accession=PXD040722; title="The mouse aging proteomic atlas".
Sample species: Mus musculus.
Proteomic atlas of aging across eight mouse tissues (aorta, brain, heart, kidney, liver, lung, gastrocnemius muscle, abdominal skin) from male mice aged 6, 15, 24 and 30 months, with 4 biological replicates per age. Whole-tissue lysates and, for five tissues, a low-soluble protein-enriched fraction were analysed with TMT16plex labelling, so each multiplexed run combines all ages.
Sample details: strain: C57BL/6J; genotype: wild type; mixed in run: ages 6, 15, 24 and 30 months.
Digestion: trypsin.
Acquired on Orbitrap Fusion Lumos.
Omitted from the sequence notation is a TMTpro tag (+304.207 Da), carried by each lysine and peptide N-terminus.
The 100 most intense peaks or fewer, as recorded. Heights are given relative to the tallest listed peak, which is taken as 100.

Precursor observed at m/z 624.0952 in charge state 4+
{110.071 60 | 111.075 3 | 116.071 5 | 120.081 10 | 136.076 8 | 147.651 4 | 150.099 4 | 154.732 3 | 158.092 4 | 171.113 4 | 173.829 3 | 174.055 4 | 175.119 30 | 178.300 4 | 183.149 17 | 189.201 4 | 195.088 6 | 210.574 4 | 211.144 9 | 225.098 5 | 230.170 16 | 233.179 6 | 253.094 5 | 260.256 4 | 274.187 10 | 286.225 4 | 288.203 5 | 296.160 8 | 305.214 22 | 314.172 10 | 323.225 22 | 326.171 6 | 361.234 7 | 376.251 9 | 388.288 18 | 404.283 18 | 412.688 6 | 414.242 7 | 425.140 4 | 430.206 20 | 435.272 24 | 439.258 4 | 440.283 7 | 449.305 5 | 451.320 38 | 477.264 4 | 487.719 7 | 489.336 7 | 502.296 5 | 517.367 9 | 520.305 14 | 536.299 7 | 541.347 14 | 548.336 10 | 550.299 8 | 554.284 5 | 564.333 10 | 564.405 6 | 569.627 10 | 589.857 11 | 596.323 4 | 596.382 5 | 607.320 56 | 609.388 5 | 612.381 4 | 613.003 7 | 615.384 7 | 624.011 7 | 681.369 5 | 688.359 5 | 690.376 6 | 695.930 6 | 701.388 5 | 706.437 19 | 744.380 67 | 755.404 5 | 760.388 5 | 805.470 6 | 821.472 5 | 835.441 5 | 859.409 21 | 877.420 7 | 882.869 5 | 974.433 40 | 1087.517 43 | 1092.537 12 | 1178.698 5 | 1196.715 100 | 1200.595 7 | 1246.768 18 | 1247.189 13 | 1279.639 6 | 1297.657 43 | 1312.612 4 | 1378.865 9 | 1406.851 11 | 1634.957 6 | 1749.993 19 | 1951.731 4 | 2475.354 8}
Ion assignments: -
What it could be: unknown
Precursor neutral mass: 2492.352 Da